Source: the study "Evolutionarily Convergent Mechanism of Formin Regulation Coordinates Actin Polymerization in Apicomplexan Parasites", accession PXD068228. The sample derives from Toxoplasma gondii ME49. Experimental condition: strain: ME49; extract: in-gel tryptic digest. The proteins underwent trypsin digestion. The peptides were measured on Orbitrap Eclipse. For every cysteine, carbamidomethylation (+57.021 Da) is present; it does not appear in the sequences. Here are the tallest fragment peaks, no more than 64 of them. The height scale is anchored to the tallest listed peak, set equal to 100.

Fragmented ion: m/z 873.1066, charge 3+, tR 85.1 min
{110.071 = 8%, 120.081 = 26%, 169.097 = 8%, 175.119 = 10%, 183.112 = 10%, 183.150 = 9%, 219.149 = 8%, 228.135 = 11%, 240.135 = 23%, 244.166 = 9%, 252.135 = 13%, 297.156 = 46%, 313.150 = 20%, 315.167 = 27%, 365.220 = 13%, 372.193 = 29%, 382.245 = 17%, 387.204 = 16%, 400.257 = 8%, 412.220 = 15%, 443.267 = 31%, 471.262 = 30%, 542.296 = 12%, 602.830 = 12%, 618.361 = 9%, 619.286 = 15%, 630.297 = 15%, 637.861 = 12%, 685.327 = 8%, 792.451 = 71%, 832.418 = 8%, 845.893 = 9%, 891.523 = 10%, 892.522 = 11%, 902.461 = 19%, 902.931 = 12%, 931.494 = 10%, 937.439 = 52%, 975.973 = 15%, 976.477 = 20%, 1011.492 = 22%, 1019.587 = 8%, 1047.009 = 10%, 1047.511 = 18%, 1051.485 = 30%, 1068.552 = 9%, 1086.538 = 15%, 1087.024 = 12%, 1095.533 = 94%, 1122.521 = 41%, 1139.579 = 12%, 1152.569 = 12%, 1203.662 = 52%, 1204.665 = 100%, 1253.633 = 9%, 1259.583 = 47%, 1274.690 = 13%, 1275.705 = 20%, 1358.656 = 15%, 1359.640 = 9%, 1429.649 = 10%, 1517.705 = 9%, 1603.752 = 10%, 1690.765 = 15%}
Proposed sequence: GGLSLPAAFLSSSAVHANPSGYSPSSR (0.99)
Modified residues: none
Formula: C114H177N33O38
Protein match: AP2 domain transcription factor AP2VIII-4 (AP2VIII4, S8F1W8)
Species: Toxoplasma gondii
Matched peaks:
y1	175.119
y9	937.439
y10	1051.485
y11	1122.521
y12	1259.583
y12²⁺	630.297
y13	1358.656
y16	1603.752
y17²⁺	845.893
y19²⁺	975.973
y20²⁺	1011.492
y21²⁺	1047.009
y22²⁺	1095.533
b3	228.135
b4	315.167
b23²⁺	1086.538
y22-NH3²⁺	1087.024
b4-H2O	297.156
int(PA)	169.097
int(PAA)	240.135
int(PAAF)	387.204
imm H	110.071
imm F	120.081
y19²⁺ 13C	976.477
y21²⁺ 13C	1047.511